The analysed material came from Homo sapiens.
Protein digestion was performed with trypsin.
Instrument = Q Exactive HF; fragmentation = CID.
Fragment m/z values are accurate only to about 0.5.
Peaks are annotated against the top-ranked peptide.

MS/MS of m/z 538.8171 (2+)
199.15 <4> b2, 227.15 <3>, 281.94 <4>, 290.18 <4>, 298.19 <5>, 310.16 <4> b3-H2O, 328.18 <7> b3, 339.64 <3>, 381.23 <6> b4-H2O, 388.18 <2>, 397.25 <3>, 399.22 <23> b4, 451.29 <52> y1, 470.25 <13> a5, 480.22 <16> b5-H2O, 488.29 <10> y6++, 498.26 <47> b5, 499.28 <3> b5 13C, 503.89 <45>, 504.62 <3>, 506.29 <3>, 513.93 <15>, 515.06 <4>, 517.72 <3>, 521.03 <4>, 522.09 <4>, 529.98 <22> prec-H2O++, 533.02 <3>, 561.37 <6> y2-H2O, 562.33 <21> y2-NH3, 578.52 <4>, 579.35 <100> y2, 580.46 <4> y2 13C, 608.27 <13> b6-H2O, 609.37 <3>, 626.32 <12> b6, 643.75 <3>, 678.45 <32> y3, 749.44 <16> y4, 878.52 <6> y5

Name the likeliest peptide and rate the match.
  TPEAVQK[+304.2071] (99%)

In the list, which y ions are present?
y1, y2, y3, y4, y5 and y6.